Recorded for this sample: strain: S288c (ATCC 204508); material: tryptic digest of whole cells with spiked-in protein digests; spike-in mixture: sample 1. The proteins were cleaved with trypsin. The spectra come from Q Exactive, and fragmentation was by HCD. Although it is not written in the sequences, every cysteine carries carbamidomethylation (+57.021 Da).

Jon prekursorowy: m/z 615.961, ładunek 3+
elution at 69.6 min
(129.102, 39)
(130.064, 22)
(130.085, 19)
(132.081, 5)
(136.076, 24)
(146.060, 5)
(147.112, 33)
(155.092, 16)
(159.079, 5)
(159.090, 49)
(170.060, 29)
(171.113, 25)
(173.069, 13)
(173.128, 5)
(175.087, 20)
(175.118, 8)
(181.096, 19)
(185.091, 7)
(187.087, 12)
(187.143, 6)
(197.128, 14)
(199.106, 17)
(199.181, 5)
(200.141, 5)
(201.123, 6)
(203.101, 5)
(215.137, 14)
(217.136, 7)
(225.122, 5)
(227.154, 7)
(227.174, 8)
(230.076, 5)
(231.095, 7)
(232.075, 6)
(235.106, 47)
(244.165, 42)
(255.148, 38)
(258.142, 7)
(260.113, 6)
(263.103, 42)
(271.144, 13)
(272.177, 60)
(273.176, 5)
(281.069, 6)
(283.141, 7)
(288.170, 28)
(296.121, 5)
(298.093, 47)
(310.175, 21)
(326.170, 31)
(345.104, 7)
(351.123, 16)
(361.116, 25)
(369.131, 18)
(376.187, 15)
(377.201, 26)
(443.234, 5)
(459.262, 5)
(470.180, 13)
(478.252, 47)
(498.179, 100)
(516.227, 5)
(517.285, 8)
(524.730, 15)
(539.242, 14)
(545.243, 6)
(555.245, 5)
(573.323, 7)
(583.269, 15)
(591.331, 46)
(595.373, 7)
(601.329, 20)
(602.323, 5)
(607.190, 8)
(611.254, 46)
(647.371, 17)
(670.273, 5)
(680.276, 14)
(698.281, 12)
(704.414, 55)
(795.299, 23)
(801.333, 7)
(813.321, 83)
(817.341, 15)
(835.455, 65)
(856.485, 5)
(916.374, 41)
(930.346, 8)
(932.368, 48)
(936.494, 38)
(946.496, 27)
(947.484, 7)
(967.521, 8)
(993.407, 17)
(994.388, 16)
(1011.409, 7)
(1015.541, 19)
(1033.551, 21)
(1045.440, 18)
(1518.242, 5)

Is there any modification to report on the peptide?
No.

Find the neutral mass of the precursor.
1844.861 Da, from (m/z − 1.00728) × 3.

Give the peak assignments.
147.112  y1 +K
377.201  y3 +TE
478.252  y4 +T
591.331  y5 +L
704.414  y6 +L
835.455  y7 +M
936.494  y8 +T
1033.551  y9 +P
517.285  y9++
298.093  b2 +HC
369.131  b3 +A
498.179  b4 +E
611.254  b5 +I
698.281  b6 +S
813.321  b7 +D
1011.409  b9 +PT
129.102  y1-H2O
130.085  y1-NH3
258.142  y2-H2O
573.323  y5-H2O
1015.541  y9-H2O
351.123  b3-H2O
680.276  b6-H2O
795.299  b7-H2O
993.407  b9-H2O
470.180  a4
361.116  internal CAE
459.262  internal TMLL

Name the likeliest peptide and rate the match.
HCAEISDPTMLLTTEK 0.99

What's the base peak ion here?
m/z 498.179 = b4; the first 4 residues (HCAE), charge 1+.

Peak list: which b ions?
b2, b3, b4, b5, b6, b7 and b9.